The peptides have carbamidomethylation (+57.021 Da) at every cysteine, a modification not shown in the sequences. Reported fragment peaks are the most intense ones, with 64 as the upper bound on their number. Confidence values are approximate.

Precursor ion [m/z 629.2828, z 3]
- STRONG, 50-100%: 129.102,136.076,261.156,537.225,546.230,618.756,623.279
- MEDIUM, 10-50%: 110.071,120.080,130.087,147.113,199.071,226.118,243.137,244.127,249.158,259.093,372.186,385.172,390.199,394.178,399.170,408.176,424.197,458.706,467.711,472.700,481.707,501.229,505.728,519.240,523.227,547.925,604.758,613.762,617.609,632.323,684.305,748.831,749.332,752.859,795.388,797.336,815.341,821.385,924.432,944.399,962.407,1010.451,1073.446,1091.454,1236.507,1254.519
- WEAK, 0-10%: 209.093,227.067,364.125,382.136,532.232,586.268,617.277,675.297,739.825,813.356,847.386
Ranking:
- EDHGRGYFEYIEENK | 99%
Monoisotopic mass: 1884.8279 Da
Precursor mass error: -0.7 ppm
Share of listed intensity explained: 80%
Residues whose order the peaks leave open: G4-Y7
Fragment ions: 147.113 is y1 +K; 261.156 is y2 +N; 390.199 is y3 +E; 519.240 is y4 +E; 632.323 is y5 +I; 795.388 is y6 +Y; 924.432 is y7 +E; 752.859 is y12^2+; 821.385 is y13^2+ +H; 547.925 is y13^3+; 586.268 is y14^3+ +D; 382.136 is b3 +EDH; 815.341 is b7; 408.176 is b7^2+; 962.407 is b8 +F; 481.707 is b8^2+; 1091.454 is b9 +E; 546.230 is b9^2+; 1254.519 is b10 +Y; 684.305 is b11^2+ +I; 748.831 is b12^2+ +E; 813.356 is b13^2+ +E; 129.102 is y1-H2O; 130.087 is y1-NH3; 244.127 is y2-NH3; 372.186 is y3-H2O; 501.229 is y4-H2O; 227.067 is b2-H2O; 364.125 is b3-H2O; 797.336 is b7-H2O; 399.170 is b7-H2O^2+; 944.399 is b8-H2O; 472.700 is b8-H2O^2+; 1073.446 is b9-H2O; 537.225 is b9-H2O^2+; 1236.507 is b10-H2O; 618.756 is b10-H2O^2+; 675.297 is b11-H2O^2+; 739.825 is b12-H2O^2+; 623.279 is precursor-H2O^3+; 259.093 is internal-EE; 110.071 is imm H; 120.080 is imm F; 136.076 is imm Y; 749.332 is b12^2+ 13C

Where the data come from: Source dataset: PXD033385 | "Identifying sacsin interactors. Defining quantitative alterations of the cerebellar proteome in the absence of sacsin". Organisms in this study: Homo sapiens and Mus musculus. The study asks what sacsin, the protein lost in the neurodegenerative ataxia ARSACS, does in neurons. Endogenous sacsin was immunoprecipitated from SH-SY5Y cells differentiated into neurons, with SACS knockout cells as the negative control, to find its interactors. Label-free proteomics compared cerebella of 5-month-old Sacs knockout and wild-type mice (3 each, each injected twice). Recorded for this sample: strain: C57BL/6; material: cerebellum; genotype: wild type; extract: whole tissue lysate (8 M urea); method: Orbitrap Exploris 480. The digest was prepared with trypsin. These are HCD spectra.